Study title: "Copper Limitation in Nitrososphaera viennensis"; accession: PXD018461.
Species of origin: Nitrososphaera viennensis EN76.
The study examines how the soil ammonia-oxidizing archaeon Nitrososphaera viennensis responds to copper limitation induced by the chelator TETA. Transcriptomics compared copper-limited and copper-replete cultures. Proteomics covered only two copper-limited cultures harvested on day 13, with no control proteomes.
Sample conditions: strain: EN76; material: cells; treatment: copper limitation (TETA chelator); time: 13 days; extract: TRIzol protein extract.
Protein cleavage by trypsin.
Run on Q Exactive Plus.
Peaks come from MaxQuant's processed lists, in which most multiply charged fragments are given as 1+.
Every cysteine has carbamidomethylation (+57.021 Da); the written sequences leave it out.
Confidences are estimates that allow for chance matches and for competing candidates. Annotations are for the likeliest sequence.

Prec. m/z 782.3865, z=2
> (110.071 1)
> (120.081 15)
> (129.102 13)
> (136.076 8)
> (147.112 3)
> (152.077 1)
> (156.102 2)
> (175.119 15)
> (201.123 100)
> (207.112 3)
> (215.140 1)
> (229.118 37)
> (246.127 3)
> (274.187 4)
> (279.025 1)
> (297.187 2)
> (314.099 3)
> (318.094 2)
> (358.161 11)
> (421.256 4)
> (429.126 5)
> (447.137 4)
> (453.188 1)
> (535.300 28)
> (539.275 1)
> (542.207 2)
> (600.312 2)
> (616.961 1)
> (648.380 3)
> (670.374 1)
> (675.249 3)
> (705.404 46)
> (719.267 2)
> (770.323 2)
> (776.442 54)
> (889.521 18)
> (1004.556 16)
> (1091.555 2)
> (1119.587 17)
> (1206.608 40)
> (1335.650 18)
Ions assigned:
120.081 Imm-F
175.119 y1
201.123 a2
229.118 b2
274.187 y2
318.094 internal-SDD
358.161 b3
421.256 y3
447.137 internal-ESDD
535.300 y4
542.207 b5-H2O
648.380 y5
675.249 b6
705.404 y6
770.323 b7-H2O
776.442 y7
889.521 y8
1004.556 y9
1119.587 y10
1206.608 y11
1335.650 y12
Top candidate: DIESDDLAGINFVR
Estimated probability: 99%
Mods: none
Error: +0.5 ppm
Source protein: Histidine--tRNA ligase (hisS, A0A060HMQ5)
Position in protein: 48-61
Species: Nitrososphaera viennensis
Neutral mass: 1562.758 Da